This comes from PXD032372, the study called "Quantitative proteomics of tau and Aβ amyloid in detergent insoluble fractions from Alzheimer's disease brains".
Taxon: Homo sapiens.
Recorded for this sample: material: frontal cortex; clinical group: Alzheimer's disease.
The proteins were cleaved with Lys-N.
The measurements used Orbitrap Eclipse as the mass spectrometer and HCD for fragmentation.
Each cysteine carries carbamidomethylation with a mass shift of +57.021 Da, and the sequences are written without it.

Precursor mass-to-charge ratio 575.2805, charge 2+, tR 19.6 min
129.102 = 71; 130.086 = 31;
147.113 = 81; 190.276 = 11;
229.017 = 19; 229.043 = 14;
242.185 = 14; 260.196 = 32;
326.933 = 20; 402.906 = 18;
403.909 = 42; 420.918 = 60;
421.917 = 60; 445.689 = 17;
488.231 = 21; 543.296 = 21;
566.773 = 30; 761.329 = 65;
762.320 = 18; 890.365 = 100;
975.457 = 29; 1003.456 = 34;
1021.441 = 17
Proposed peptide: KDRDMDELK (confidence 90%)
Mods: none
Formula: C46H80N14O18S
Theoretical neutral mass: 1148.5496 Da
Precursor error: -2.7 ppm
Bond coverage: 3 of 8
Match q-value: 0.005
From protein: Sodium/potassium-transporting ATPase subunit alpha-1 (ATP1A1, P05023)
Protein positions: 28-36
Taxon: Homo sapiens
Observed mass: 1148.546 Da
Fragment ions: [(129.102, "y1-H2O+"), (130.086, "y1-NH3+"), (147.113, "y1+"), (242.185, "y2-H2O+"), (260.196, "y2+"), (445.689, "b7++"), (566.773, "prec-NH3++"), (761.329, "b6+"), (890.365, "b7+"), (975.457, "a8+"), (1003.456, "b8+")]